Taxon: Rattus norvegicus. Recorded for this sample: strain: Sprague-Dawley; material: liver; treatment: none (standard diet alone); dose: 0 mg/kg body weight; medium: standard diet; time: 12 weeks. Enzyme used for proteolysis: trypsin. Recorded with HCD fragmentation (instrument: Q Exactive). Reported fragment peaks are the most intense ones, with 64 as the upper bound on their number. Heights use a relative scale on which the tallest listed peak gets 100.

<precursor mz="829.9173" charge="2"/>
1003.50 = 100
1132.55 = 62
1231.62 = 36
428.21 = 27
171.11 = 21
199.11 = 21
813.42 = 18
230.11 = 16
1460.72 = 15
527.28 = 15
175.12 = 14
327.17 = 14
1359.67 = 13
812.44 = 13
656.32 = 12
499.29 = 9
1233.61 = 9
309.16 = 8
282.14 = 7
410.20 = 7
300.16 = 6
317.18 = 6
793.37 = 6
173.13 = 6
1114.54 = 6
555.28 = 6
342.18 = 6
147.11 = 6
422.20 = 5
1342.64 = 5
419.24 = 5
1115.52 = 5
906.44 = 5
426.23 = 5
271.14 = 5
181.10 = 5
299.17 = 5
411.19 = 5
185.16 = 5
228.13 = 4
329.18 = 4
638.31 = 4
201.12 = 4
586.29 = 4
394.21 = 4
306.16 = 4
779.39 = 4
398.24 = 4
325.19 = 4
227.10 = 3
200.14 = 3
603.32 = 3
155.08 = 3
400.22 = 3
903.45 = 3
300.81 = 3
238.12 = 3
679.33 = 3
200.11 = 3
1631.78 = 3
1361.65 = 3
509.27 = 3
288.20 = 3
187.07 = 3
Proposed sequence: TPTQVEPLNMEIMR
Assignment confidence: 99%
Error: +2.0 ppm | Matched intensity: 78% | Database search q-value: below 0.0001 | Residues whose order the peaks leave open: P7-L8, M10-E11
Peak identities: y1 at 175.12; y2 at 306.16; y3 at 419.24; y5 at 679.33; y6 at 793.37; y8 at 1003.50; y9 at 1132.55; y10 at 1231.62; y11 at 1359.67; y12 at 1460.72; y13(2+) at 779.39; b2 at 199.11; b3 at 300.16; b4 at 428.21; b5 at 527.28; b6 at 656.32; y9-18 at 1114.54; y9-17 at 1115.52; y11-17 at 1342.64; b2-18 at 181.10; b3-18 at 282.14; b4-18 at 410.20; b4-17 at 411.19; b5-18 at 509.27; b6-18 at 638.31; a2 at 171.11; a5 at 499.29; int QV-28 at 200.14; int EP at 227.10; int QV at 228.13; int TQ at 230.11; int PTQ-18 at 309.16; int PLN at 325.19; int PTQ at 327.17; int TQV at 329.18; int PTQV at 426.23; int PTQVE at 555.28